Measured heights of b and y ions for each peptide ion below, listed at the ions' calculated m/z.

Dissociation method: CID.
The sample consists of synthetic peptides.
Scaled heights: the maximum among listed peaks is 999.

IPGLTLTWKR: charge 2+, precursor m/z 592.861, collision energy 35
"175.119","13" [y1] "211.144","8" [b2]
"268.166","36" [b3] "303.214","7" [y2]
"352.216","3" [y5²⁺] "381.250","16" [b4]
"402.740","7" [y6²⁺] "459.282","11" [y7²⁺]
"482.297","22" [b5] "487.793","67" [y8²⁺]
"489.293","25" [y3] "505.805","3" [b9²⁺]
"536.319","999" [y9²⁺] "590.341","1" [y4]
"595.381","1" [b6] "696.429","6" [b7]
"703.425","57" [y5] "804.473","139" [y6]
"882.508","7" [b8] "917.557","14" [y7]
"974.578","92" [y8] "1010.603","25" [b9]
"1071.631","25" [y9]

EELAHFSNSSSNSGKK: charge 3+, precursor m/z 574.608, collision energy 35
"210.134","1" [y4²⁺] "259.092","58" [b2]
"267.156","13" [y5²⁺] "275.208","8" [y2]
"310.672","65" [y6²⁺] "332.229","38" [y3]
"354.188","329" [y7²⁺] "372.177","50" [b3]
"397.704","233" [y8²⁺] "407.690","11" [b7²⁺]
"419.261","65" [y4] "443.214","32" [b4]
"454.725","77" [y9²⁺] "498.241","214" [y10²⁺]
"508.228","33" [b9²⁺] "533.304","213" [y5]
"551.744","85" [b10²⁺] "571.775","122" [y11²⁺]
"580.273","4" [b5] "595.260","11" [b11²⁺]
"620.336","394" [y6] "640.305","962" [y12²⁺]
"652.281","10" [b12²⁺] "675.823","599" [y13²⁺]
"695.797","21" [b13²⁺] "707.368","312" [y7]
"724.308","41" [b14²⁺] "727.341","15" [b6]
"732.365","999" [y14²⁺] "788.355","148" [b15²⁺]
"794.400","144" [y8] "814.373","11" [b7]
"908.443","39" [y9] "928.416","23" [b8]
"995.475","11" [y10] "1015.448","11" [b9]
"1102.480","4" [b10] "1142.544","5" [y11]
"1303.555","1" [b12] "1447.608","7" [b14]

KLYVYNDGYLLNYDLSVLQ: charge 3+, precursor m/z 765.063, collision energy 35
"242.186","13" [b2] "260.160","90" [y2]
"334.194","5" [b5²⁺] "359.229","25" [y3]
"391.216","6" [b6²⁺] "405.250","13" [b3]
"446.261","21" [y4] "477.240","10" [b8²⁺]
"504.318","47" [b4] "558.772","18" [b9²⁺]
"559.345","45" [y5] "615.314","96" [b10²⁺]
"667.381","74" [b5] "671.856","120" [b11²⁺]
"674.372","217" [y6] "728.877","131" [b12²⁺]
"781.424","25" [b6] "810.409","120" [b13²⁺]
"837.435","80" [y7] "896.451","36" [b7]
"924.464","90" [b15²⁺] "951.478","152" [y8]
"953.473","64" [b8] "967.980","52" [b16²⁺]
"1017.515","206" [b17²⁺] "1064.562","98" [y9]
"1074.057","999" [b18²⁺] "1116.536","52" [b9]
"1177.646","22" [y10] "1229.620","37" [b10]
"1340.710","11" [y11] "1342.704","8" [b11]
"1397.731","2" [y12] "1456.747","3" [b12]
"1512.758","1" [y13] "1626.801","1" [y14]
"1888.933","2" [y16]

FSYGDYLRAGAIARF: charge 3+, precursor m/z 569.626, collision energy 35
"166.086","52" [y1] "197.116","3" [y3²⁺]
"235.108","127" [b2] "289.176","1" [y5²⁺]
"317.687","1" [y6²⁺] "322.187","17" [y2]
"353.206","10" [y7²⁺] "393.224","47" [y3]
"398.171","13" [b3] "431.256","56" [y8²⁺]
"455.193","26" [b4] "487.798","100" [y9²⁺]
"501.738","45" [b8²⁺] "506.309","56" [y4]
"537.256","80" [b9²⁺] "569.330","9" [y10²⁺]
"577.346","18" [y5] "601.285","40" [b11²⁺]
"626.844","93" [y11²⁺] "634.367","34" [y6]
"655.354","622" [y12²⁺] "657.828","64" [b12²⁺]
"693.346","12" [b13²⁺] "705.404","36" [y7]
"733.283","20" [b6] "736.886","999" [y13²⁺]
"771.397","927" [b14²⁺] "780.402","481" [y14²⁺]
"846.367","9" [b7] "861.505","4" [y8]
"974.589","14" [y9] "1002.468","1" [b8]
"1073.505","2" [b9] "1130.526","2" [b10]
"1201.564","3" [b11]

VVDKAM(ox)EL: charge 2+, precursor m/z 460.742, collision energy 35
"132.102","10" [y1] "199.144","256" [b2]
"257.155","6" [b5²⁺] "261.145","23" [y2]
"304.160","5" [y5²⁺] "314.171","44" [b3]
"395.194","350" [b7²⁺] "408.180","35" [y3]
"411.207","50" [y7²⁺] "442.266","181" [b4]
"479.217","22" [y4] "513.303","20" [b5]
"607.312","48" [y5] "660.339","108" [b6]
"722.339","999" [y6] "789.381","128" [b7]
"821.407","46" [y7]

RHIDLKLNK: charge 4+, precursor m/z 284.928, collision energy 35
"131.081","4" [y2²⁺] "136.422","1" [b3³⁺]
"147.113","43" [y1] "147.587","117" [b2²⁺]
"168.116","1" [y4³⁺] "174.764","1" [b4³⁺]
"187.624","31" [y3²⁺] "204.129","38" [b3²⁺]
"244.153","20" [y6³⁺] "251.671","22" [y4²⁺]
"255.157","30" [b6³⁺] "261.156","48" [y2]
"261.643","999" [b4²⁺] "292.852","22" [b7³⁺]
"294.167","228" [b2] "308.213","850" [y5²⁺]
"318.185","28" [b5²⁺] "330.866","57" [b8³⁺]
"365.727","266" [y6²⁺] "374.240","165" [y3]
"382.232","19" [b6²⁺] "407.251","14" [b3]
"422.269","85" [y7²⁺] "438.774","10" [b7²⁺]
"490.798","1" [y8²⁺] "502.335","23" [y4]
"522.278","13" [b4] "615.419","1" [y5]
"635.362","4" [b5] "730.446","1" [y6]

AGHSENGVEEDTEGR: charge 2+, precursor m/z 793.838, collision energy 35
"232.140","48" [y2] "266.125","58" [b3]
"353.157","88" [b4] "361.183","19" [y3]
"418.175","9" [y7²⁺] "462.231","188" [y4]
"482.199","117" [b5] "553.241","14" [y10²⁺]
"577.258","135" [y5] "596.242","103" [b6]
"653.264","90" [b7] "661.279","37" [y12²⁺]
"678.271","101" [b13²⁺] "706.300","160" [y6]
"706.782","160" [b14²⁺] "729.808","999" [y13²⁺]
"752.332","162" [b8] "758.319","92" [y14²⁺]
"835.343","368" [y7] "881.375","78" [b9]
"934.411","93" [y8] "991.433","526" [y9]
"1010.417","48" [b10] "1105.476","251" [y10]
"1125.444","105" [b11] "1226.492","37" [b12]
"1234.518","156" [y11] "1321.550","303" [y12]
"1355.535","82" [b13] "1412.556","10" [b14]

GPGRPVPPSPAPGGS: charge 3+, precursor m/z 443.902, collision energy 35
"155.081","19" [b2] "163.071","4" [y2]
"212.103","8" [b3] "220.093","5" [y3]
"233.132","14" [b5²⁺] "282.666","167" [b6²⁺]
"317.146","189" [y4] "331.193","999" [b7²⁺]
"368.204","43" [b4] "379.719","185" [b8²⁺]
"423.235","624" [b9²⁺] "465.257","24" [b5]
"485.235","12" [y6] "507.280","533" [b11²⁺]
"555.806","69" [b12²⁺] "559.801","2" [y12²⁺]
"564.325","506" [b6] "572.267","23" [y7]
"584.317","244" [b13²⁺] "588.312","28" [y13²⁺]
"612.828","266" [b14²⁺] "661.378","15" [b7]
"669.320","75" [y8] "758.431","5" [b8]
"766.373","23" [y9] "845.463","26" [b9]

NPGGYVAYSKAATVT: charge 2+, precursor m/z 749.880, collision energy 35
"212.103","2" [b2] "219.134","19" [y2]
"269.124","8" [b3] "320.182","52" [y3]
"326.146","22" [b4] "391.219","21" [y4]
"456.245","4" [y9²⁺] "462.256","22" [y5]
"489.209","115" [b5] "519.256","17" [b10²⁺]
"554.775","36" [b11²⁺] "587.311","13" [y11²⁺]
"588.278","273" [b6] "590.293","259" [b12²⁺]
"590.351","259" [y6] "640.817","574" [b13²⁺]
"644.333","12" [y13²⁺] "659.315","380" [b7]
"677.383","198" [y7] "690.351","999" [b14²⁺]
"692.859","327" [y14²⁺] "822.378","295" [b8]
"840.446","272" [y8] "909.410","170" [b9]
"911.483","334" [y9] "1010.552","146" [y10]
"1037.505","88" [b10] "1108.542","90" [b11]
"1173.615","38" [y11] "1179.579","354" [b12]
"1230.636","60" [y12] "1280.627","222" [b13]
"1287.658","29" [y13] "1379.695","4" [b14]

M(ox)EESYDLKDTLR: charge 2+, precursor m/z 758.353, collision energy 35
"277.085","169" [b2] "288.203","70" [y2]
"373.232","10" [y6²⁺] "389.251","634" [y3]
"406.128","339" [b3] "493.160","101" [b4]
"504.278","670" [y4] "512.277","55" [y8²⁺]
"555.793","232" [y9²⁺] "564.232","2" [b9²⁺]
"614.756","17" [b10²⁺] "620.314","543" [y10²⁺]
"632.373","558" [y5] "656.223","37" [b5]
"671.298","16" [b11²⁺] "684.836","85" [y11²⁺]
"745.457","999" [y6] "771.250","189" [b6]
"860.484","619" [y7] "884.334","97" [b7]
"1012.429","64" [b8] "1023.547","400" [y8]
"1110.579","689" [y9] "1127.456","450" [b9]
"1228.504","34" [b10] "1239.622","309" [y10]
"1341.588","79" [b11] "1368.664","34" [y11]

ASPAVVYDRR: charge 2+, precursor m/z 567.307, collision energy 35
"175.119","135" [y1] "256.129","28" [b3]
"327.166","97" [b4] "331.220","441" [y2]
"354.693","50" [y5²⁺] "404.227","60" [y6²⁺]
"426.235","147" [b5] "446.247","117" [y3]
"480.251","87" [b9²⁺] "488.272","999" [y8²⁺]
"525.303","160" [b6] "531.788","109" [y9²⁺]
"609.310","78" [y4] "688.366","91" [b7]
"708.379","69" [y5] "803.393","237" [b8]
"807.447","42" [y6] "878.484","11" [y7]
"959.495","178" [b9] "975.537","27" [y8]
"1062.569","2" [y9]

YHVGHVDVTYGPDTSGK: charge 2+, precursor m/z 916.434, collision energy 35
"291.166","24" [y3] "301.130","260" [b2]
"392.214","241" [y4] "400.198","277" [b3]
"412.693","17" [y8²⁺] "454.225","44" [b8²⁺]
"457.219","86" [b4] "463.217","6" [y9²⁺]
"504.749","14" [b9²⁺] "507.241","30" [y5]
"570.264","19" [y11²⁺] "586.280","34" [b10²⁺]
"594.278","210" [b5] "604.294","174" [y6]
"614.791","7" [b11²⁺] "619.799","6" [y12²⁺]
"661.315","657" [y7] "663.317","3" [b12²⁺]
"688.328","81" [y13²⁺] "693.347","467" [b6]
"720.831","33" [b13²⁺] "766.373","450" [y15²⁺]
"771.355","86" [b14²⁺] "808.374","476" [b7]
"824.378","441" [y8] "834.902","230" [y16²⁺]
"843.381","67" [b16²⁺] "907.442","919" [b8]
"925.426","393" [y9] "1008.490","211" [b9]
"1024.495","622" [y10] "1139.521","871" [y11]
"1171.553","484" [b10] "1228.575","220" [b11]
"1238.590","478" [y12] "1325.627","8" [b12]
"1375.649","345" [y13] "1432.670","999" [y14]
"1440.654","449" [b13] "1531.739","555" [y15]
"1541.702","77" [b14] "1628.734","28" [b15]
"1685.755","25" [b16]

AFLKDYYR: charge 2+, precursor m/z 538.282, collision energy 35
"175.119","35" [y1] "219.113","264" [b2]
"288.163","8" [b5²⁺] "308.640","4" [y4²⁺]
"332.197","116" [b3] "338.182","39" [y2]
"372.687","131" [y5²⁺] "429.229","802" [y6²⁺]
"451.226","1" [b7²⁺] "460.292","27" [b4]
"501.246","470" [y3] "502.764","376" [y7²⁺]
"575.319","221" [b5] "616.273","999" [y4]
"738.382","29" [b6] "744.367","847" [y5]
"857.452","530" [y6] "901.445","70" [b7]
"1004.520","5" [y7]